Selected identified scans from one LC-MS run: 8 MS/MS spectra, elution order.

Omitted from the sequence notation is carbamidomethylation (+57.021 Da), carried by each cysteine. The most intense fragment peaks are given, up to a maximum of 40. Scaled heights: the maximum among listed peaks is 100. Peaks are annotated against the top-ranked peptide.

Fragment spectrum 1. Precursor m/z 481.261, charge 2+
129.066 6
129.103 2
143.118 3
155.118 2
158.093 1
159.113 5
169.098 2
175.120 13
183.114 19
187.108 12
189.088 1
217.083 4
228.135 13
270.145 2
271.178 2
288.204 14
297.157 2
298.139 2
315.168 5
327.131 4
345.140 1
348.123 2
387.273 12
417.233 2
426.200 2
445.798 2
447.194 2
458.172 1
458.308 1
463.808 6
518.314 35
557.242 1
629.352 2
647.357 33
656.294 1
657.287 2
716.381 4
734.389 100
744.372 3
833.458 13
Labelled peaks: 175.120 (y1 +R), 288.204 (y2 +L), 387.273 (y3 +V), 518.314 (y4 +M), 647.357 (y5 +E), 734.389 (y6 +S), 833.458 (y7 +V), 417.233 (y7^2), 129.066 (b2 +GA), 228.135 (b3 +V), 315.168 (b4 +S), 158.093 (y1-NH3), 271.178 (y2-NH3), 629.352 (y5-H2O), 716.381 (y6-H2O), 297.157 (b4-H2O), 426.200 (b5-H2O), 557.242 (b6-H2O), 159.113 (int. VS-CO), 169.098 (int. VS-H2O), 187.108 (int. VS), 189.088 (int. SE-CO), 217.083 (int. SE), 348.123 (int. SEM), 447.194 (int. VSEM)
Plausible peptides: {"GAVSEMVLR": "near certain, 99%"}
Chemical formula: C40H72N12O13S; Calculated monoisotopic mass: 960.5063 Da; Bonds covered: 7 of 8; Organism: Homo sapiens

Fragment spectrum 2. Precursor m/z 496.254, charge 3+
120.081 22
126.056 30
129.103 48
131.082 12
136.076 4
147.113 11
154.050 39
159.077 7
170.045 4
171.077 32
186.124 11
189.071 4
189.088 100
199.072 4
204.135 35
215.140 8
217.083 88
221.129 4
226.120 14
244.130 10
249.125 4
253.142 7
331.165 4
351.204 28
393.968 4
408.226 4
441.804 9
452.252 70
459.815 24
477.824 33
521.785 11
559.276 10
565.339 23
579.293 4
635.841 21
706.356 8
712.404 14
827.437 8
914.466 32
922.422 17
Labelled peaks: 147.113 (y1 +K), 204.135 (y2 +G), 351.204 (y3 +F), 452.252 (y4 +T), 565.339 (y5 +I), 712.404 (y6 +F), 827.437 (y7 +D), 914.466 (y8 +S), 521.785 (y9^2 +K), 579.293 (y10^2 +D), 635.841 (y11^2 +I), 217.083 (b2 +SQ(+0.98)), 922.422 (b8), 129.103 (y1-H2O), 186.124 (y2-H2O), 199.072 (b2-H2O), 189.088 (a2), 215.140 (int. IT), 221.129 (int. TF-CO), 244.130 (int. DK), 249.125 (int. TF), 331.165 (int. DKS), 120.081 (imm(F))
Plausible peptides: {"SQ(+0.98)IDKSDFITFGK": "near certain, 99%"}
Chemical formula: C67H103N15O23; Calculated monoisotopic mass: 1485.7351 Da; Bonds covered: 11 of 12

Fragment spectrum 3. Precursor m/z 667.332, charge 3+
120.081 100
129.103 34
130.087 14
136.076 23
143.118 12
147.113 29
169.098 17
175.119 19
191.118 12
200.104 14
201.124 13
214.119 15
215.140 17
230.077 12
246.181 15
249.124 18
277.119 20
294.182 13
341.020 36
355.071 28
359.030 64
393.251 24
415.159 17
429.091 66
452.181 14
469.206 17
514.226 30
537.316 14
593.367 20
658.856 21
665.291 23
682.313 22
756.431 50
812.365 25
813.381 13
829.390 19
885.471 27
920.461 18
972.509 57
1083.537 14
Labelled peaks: 147.113 (y1 +K), 246.181 (y2 +V), 393.251 (y3 +F), 593.367 (y5 +TV), 756.431 (y6 +Y), 885.471 (y7 +E), 972.509 (y8 +S), 214.119 (b2 +VN), 514.226 (b5 +DNA), 682.313 (b7 +PA), 829.390 (b8 +F), 129.103 (y1-H2O), 130.087 (y1-NH3), 1083.537 (y9-NH3), 665.291 (b7-NH3), 812.365 (b8-NH3), 169.098 (int. AP), 200.104 (int. AQ), 201.124 (int. TV), 230.077 (int. ND), 415.159 (int. NDNA), 120.081 (imm(F)), 136.076 (imm(Y))
Plausible peptides: {"VNDNAPAFAQSEYTVFVK": "near certain, 99%"}
Chemical formula: C91H134N22O29; Calculated monoisotopic mass: 1998.9687 Da; Bonds covered: 11 of 17

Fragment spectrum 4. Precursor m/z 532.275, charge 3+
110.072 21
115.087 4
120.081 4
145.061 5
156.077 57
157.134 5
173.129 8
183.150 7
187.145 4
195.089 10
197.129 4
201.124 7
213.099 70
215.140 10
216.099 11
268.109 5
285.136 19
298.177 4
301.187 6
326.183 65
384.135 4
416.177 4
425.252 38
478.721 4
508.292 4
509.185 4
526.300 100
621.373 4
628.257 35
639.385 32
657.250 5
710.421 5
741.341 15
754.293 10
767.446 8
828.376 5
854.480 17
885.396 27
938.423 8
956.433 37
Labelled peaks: 156.077 (y1 +H), 213.099 (y2 +G), 326.183 (y3 +I), 425.252 (y4 +V), 526.300 (y5 +T), 639.385 (y6 +I), 710.421 (y7 +A), 767.446 (y8 +G), 854.480 (y9 +S), 285.136 (b2 +FH), 416.177 (b3 +M), 628.257 (b5 +DP), 741.341 (b6 +L), 828.376 (b7 +S), 885.396 (b8 +G), 956.433 (b9 +A), 478.721 (b9^2), 195.089 (y2-H2O), 508.292 (y5-H2O), 621.373 (y6-H2O), 938.423 (b9-H2O), 145.061 (int. SG), 173.129 (int. LS-CO), 187.145 (int. IT-CO), 197.129 (int. IT-H2O), 201.124 (int. LS), 215.140 (int. IT), 216.099 (int. SGA), 298.177 (int. PLS), 384.135 (int. HMD), 110.072 (imm(H)), 120.081 (imm(F))
Plausible peptides: {"FHMDPLSGAITVIGH": "near certain, 99%"}
Chemical formula: C72H111N19O20S; Calculated monoisotopic mass: 1593.7973 Da; Bonds covered: 12 of 14

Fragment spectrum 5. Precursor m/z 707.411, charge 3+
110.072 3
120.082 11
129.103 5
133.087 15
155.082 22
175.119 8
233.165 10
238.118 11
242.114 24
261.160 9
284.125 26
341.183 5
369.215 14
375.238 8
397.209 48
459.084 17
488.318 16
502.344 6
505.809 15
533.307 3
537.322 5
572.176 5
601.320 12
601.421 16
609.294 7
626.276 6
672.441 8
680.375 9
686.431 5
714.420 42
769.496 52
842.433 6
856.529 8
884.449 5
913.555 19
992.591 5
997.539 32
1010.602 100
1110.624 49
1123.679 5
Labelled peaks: 175.119 (y1 +R), 375.238 (y3 +SI), 488.318 (y4 +I), 672.441 (y6 +AI), 769.496 (y7 +P), 856.529 (y8 +S), 913.555 (y9 +G), 1010.602 (y10 +P), 505.809 (y10^2), 1123.679 (y11 +I), 155.082 (b2 +PG), 284.125 (b3 +E), 397.209 (b4 +L), 609.294 (b6 +PD), 884.449 (b8 +KF), 997.539 (b9 +I), 1110.624 (b10 +I), 992.591 (y10-H2O), 369.215 (a4), 233.165 (int. FI-CO), 242.114 (int. PGS), 261.160 (int. FI), 341.183 (int. PDK), 502.344 (int. KFII), 714.420 (int. PDKFII), 120.082 (imm(F))
Plausible peptides: {"PGELPDKFIIPGSPAIISIR": "near certain, 99%"}
Chemical formula: C99H162N24O27; Calculated monoisotopic mass: 2119.2041 Da; Bonds covered: 14 of 19

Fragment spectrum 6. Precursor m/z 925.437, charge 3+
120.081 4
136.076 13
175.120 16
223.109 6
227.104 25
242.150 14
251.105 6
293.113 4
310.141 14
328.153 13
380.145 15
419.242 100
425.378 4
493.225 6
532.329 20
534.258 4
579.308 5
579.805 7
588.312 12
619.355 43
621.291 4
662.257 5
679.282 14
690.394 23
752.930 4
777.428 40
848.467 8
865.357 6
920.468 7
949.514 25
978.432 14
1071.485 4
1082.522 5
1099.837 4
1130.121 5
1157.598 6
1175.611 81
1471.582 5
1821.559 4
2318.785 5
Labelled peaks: 175.120 (y1 +R), 419.242 (y3 +PF), 532.329 (y4 +I), 619.355 (y5 +S), 690.394 (y6 +A), 777.428 (y7 +S), 848.467 (y8 +A), 949.514 (y9 +T), 1175.611 (y11 +PE), 588.312 (y11^2), 679.282 (b7), 865.357 (b8 +W), 978.432 (b9 +L), 1157.598 (y11-H2O), 579.308 (y11-H2O^2), 223.109 (int. SY-CO), 227.104 (int. Q(+0.98)P), 251.105 (int. SY), 293.113 (int. YE), 310.141 (int. PET-H2O), 328.153 (int. PET), 380.145 (int. SYE), 120.081 (imm(F)), 136.076 (imm(Y)), 579.805 (y11-H2O^2 isotope)
Plausible peptides: {"ADSGYNAWLSYELQ(+0.98)PETASASIPFR": "very likely, 90%", "ADSGYNAWLSYELQPETASASIPFR as its M+1 isotope": "long shot, 10%"}
The 1 Da shift has two readings: isotope or deamidation.
Chemical formula: C125H180N30O42; Calculated monoisotopic mass: 2773.2871 Da; Bonds covered: 12 of 24; Organism: Homo sapiens

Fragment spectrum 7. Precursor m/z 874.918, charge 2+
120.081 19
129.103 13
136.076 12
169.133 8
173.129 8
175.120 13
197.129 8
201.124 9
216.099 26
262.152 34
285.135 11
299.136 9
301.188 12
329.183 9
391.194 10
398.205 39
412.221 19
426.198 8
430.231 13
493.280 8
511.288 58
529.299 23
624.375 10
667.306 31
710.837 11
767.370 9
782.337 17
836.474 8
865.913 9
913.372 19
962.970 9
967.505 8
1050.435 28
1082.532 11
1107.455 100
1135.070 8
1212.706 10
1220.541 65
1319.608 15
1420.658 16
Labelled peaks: 175.120 (y1 +R), 262.152 (y2 +S), 391.194 (y3 +E), 667.306 (y5 +FE), 782.337 (y6 +D), 913.372 (y7 +M), 1050.435 (y8 +H), 1107.455 (y9 +G), 1220.541 (y10 +I), 1319.608 (y11 +V), 1420.658 (y12 +T), 710.837 (y12^2), 767.370 (y13^2 +I), 216.099 (b3 +SGA), 329.183 (b4 +I), 430.231 (b5 +T), 529.299 (b6 +V), 967.505 (b10), 1082.532 (b11 +D), 412.221 (b5-H2O), 511.288 (b6-H2O), 624.375 (b7-H2O), 301.188 (a4), 865.913 (precursor-H2O^2), 173.129 (int. TV-CO), 201.124 (int. TV), 120.081 (imm(F))
Plausible peptides: {"SGAITVIGHMDFEESR": "near certain, 99%"}
Chemical formula: C74H117N21O26S; Calculated monoisotopic mass: 1747.8199 Da; Bonds covered: 12 of 15

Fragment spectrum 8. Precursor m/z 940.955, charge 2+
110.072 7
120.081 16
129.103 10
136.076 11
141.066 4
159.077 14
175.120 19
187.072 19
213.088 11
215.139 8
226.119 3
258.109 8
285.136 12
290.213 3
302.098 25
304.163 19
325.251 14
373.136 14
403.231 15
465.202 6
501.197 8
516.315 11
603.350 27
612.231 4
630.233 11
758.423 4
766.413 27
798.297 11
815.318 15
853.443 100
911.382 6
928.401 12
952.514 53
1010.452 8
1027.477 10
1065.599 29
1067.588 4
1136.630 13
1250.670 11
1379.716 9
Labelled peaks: 175.120 (y1 +R), 304.163 (y2 +E), 403.231 (y3 +V), 516.315 (y4 +L), 603.350 (y5 +S), 766.413 (y6 +Y), 853.443 (y7 +S), 952.514 (y8 +V), 1065.599 (y9 +L), 1136.630 (y10 +A), 1250.670 (y11 +N), 1379.716 (y12 +E), 187.072 (b2 +DA), 302.098 (b3 +D), 373.136 (b4 +A), 501.197 (b5 +Q), 630.233 (b6 +E), 815.318 (b8 +NA), 928.401 (b9 +L), 1027.477 (b10 +V), 612.231 (b6-H2O), 798.297 (b8-NH3), 911.382 (b9-NH3), 1010.452 (b10-NH3), 159.077 (a2), 258.109 (int. QE), 136.076 (imm(Y))
Plausible peptides: {"DADAQENALVSYSLVER as its M+1 isotope": "very likely, 90%"}
Chemical formula: C79H126N22O31; Calculated monoisotopic mass: 1878.8959 Da; Bonds covered: 15 of 16

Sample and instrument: Sample origin: Homo sapiens. MS/MS fragmentation: HCD.